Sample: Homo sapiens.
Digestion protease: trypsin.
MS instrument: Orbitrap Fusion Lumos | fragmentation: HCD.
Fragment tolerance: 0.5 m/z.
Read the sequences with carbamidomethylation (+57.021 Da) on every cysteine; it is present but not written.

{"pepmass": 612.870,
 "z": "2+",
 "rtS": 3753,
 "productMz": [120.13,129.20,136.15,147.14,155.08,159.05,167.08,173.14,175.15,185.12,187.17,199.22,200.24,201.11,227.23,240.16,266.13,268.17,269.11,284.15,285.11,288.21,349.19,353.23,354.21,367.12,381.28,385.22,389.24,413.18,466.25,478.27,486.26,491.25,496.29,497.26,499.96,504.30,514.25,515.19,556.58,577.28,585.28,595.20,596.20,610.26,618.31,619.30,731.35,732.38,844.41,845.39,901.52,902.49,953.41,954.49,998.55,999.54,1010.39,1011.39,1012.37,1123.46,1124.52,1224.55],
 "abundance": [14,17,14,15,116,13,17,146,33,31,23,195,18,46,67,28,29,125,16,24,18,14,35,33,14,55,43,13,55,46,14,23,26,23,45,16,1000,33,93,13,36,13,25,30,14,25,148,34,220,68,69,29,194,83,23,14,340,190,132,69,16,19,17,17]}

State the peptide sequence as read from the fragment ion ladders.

The precursor at m/z 612.870, charge 2+, has a neutral mass of 1223.725 Da.

Starting from water plus a proton (19.018), the y series reads from the C-terminus:
y1 175.15: +156.13 = R
y2 288.21: +113.06 = L/I
y3 389.24: +101.03 = T
y4 504.30: +115.06 = D
y5 618.31: +114.01 = N
y6 731.35: +113.04 = L/I
y7 844.41: +113.06 = L/I
y8 901.52: +57.11 = G
y9 998.55: +97.03 = P
Remainder from the last y ion to MH+: 226.18 = perhaps E + P, or L/I + L/I (order unknown)

b series (read from the N-terminus; start 1.007, a proton):
b2 227.23: +226.22 = perhaps E + P, or L/I + L/I (order unknown)
b4 381.28: +154.05 = perhaps G + P (order unknown)

Together the steps give [gap 226.22]PGLLNDTLR, with each open stretch written as its mass. L is written for L/I.

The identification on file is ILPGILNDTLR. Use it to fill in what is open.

226.22 Da is IL, whose residues add up to 226.168.
Whole peptide: calculated 1223.724 Da, measured 1223.725.

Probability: 99%
Fragment ions:
| m/z | ion |
|---|---|
| 175.15 | y1 |
| 288.21 | y2 |
| 389.24 | y3 |
| 504.30 | y4 |
| 618.31 | y5 |
| 731.35 | y6 |
| 844.41 | y7 |
| 901.52 | y8 |
| 998.55 | y9 |
| 499.96 | y9++ |
| 227.23 | b2 |
| 381.28 | b4 |
| 486.26 | y4-H2O |
| 199.22 | a2 |
| 353.23 | a4 |
| 619.30 | y5 isotope |
| 732.38 | y6 isotope |
| 845.39 | y7 isotope |
| 902.49 | y8 isotope |
| 999.54 | y9 isotope |